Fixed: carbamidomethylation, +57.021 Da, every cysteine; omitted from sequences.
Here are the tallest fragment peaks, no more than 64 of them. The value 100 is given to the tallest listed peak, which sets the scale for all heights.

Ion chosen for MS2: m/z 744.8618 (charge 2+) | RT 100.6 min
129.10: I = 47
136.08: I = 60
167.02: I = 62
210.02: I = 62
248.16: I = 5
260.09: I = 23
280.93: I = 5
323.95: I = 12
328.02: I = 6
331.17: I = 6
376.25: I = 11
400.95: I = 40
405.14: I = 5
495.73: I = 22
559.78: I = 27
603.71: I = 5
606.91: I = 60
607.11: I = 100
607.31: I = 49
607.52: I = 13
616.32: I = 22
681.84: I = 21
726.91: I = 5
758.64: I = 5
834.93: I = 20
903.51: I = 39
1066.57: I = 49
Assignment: DGSYYDVEAIKTK
Confidence: 0.90
Other candidates: -
Modified residues: none
Molecular formula: C66H101N15O24
Mass error: -3.6 ppm
Share of listed intensity explained: 31%
Backbone bonds with an ion: 5 of 12
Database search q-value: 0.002
Organism: Pseudomonas putida
Observed mass: 1487.709 Da
Order not fixed by the main ion series: D1-S3, D6-I10, T12-K13
Annotated peaks: 129.10: y1-H2O; 136.08: Y immonium; 248.16: y2; 260.09: b3; 376.25: y3; 405.14: b4-H2O; 903.51: y8; 1066.57: y9

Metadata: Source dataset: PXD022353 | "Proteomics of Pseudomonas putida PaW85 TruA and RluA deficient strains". Species: Pseudomonas putida KT2440. Recorded for this sample: strain: PaW85 (KT2440 isogenic); material: whole cells; genotype: rluA deletion; medium: M9 glucose + casamino acids; time: mid-log phase. The peptides result from digestion with trypsin. Acquisition instrument: LTQ Orbitrap XL.